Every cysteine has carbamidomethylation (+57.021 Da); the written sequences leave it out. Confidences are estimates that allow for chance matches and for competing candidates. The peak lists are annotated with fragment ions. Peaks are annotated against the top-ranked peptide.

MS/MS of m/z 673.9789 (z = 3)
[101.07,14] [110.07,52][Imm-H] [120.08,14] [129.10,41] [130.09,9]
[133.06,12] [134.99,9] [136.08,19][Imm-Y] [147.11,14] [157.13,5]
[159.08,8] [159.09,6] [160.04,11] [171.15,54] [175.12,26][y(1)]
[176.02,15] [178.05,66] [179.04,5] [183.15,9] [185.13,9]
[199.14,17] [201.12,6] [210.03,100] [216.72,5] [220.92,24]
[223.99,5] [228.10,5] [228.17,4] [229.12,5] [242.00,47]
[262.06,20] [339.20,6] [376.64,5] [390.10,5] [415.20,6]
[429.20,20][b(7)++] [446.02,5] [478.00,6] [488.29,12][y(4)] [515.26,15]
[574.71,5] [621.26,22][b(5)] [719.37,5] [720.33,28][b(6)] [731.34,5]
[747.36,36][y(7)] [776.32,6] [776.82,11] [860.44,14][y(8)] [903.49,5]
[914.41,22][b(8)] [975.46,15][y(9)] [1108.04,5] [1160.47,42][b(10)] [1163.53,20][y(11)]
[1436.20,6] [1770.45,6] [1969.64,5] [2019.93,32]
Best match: DGRYEVHGMDIGSDAIER (very strong, 99%)
Modified residues: none | Precursor error: +1.6 ppm | Cleavages seen: 9 of 17 | Observed mass: 2018.915 Da

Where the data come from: Proteolytic enzyme: trypsin. Data acquired on Orbitrap Fusion. Fragment m/z values are singly charged equivalents where a charge could be assigned, and as recorded otherwise.